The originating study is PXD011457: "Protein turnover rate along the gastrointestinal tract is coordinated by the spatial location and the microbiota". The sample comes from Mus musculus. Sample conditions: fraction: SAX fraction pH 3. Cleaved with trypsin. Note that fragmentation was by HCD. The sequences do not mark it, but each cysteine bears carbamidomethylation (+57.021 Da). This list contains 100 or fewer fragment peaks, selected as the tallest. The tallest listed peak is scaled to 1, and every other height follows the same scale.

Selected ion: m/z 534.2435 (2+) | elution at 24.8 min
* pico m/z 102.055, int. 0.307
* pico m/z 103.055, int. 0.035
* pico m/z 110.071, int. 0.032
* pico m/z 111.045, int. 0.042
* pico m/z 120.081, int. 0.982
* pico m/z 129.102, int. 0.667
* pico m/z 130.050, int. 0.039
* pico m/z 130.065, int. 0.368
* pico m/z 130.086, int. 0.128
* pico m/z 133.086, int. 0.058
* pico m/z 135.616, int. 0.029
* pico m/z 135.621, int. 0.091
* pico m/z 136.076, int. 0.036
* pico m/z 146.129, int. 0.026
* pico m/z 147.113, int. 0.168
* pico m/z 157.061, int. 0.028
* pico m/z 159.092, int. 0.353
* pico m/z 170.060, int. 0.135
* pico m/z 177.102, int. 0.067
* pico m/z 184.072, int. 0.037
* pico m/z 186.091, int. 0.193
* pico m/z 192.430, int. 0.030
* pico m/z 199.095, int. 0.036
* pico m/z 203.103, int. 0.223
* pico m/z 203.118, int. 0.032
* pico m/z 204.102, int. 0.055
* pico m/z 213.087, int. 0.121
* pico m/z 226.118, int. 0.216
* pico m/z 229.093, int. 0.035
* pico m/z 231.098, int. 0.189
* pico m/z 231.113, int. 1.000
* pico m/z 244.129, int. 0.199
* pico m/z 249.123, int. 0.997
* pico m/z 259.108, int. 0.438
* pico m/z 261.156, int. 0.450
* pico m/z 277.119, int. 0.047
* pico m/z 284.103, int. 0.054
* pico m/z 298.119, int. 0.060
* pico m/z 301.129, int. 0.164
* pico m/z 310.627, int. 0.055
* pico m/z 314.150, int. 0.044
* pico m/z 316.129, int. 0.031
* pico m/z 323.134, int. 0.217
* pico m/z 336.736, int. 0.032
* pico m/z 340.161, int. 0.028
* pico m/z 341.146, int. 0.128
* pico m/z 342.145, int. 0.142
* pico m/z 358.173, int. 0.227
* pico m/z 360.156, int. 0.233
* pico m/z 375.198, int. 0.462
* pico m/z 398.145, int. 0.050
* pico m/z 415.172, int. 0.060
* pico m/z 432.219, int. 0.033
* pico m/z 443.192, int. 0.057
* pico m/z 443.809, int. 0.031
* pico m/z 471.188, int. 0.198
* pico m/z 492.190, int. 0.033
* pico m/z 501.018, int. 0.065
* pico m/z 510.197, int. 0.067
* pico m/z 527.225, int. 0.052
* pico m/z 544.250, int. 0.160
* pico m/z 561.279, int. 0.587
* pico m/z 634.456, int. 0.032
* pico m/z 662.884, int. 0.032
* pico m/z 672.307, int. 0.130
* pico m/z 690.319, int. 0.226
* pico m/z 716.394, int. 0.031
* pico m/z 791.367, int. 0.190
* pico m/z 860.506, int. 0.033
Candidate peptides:
1) EFTEWNNK (99%)
Theoretical neutral mass: 1066.4720 Da
Error: +0.4 ppm
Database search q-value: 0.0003
Neutral mass: 1066.472 Da
Order not shown by the fragments: E1-F2
Peaks accounted for: 102.055 [a1]; 120.081 [immonium F]; 129.102 [y1-H2O]; 130.086 [y1-NH3]; 147.113 [y1]; 159.092 [immonium W]; 203.103 [int(TE-CO)]; 213.087 [int(TE-H2O)]; 229.093 [int(NN)]; 231.098 [int(TE)]; 244.129 [y2-NH3]; 249.123 [a2]; 259.108 [b2-H2O]; 261.156 [y2]; 277.119 [b2]; 298.119 [int(EW-H2O)]; 301.129 [int(WN)]; 316.129 [int(EW)]; 358.173 [y3-NH3]; 360.156 [b3-H2O]; 375.198 [y3]; 415.172 [int(WNN)]; 544.250 [y4-NH3]; 561.279 [y4]; 672.307 [y5-H2O]; 690.319 [y5]; 791.367 [y6]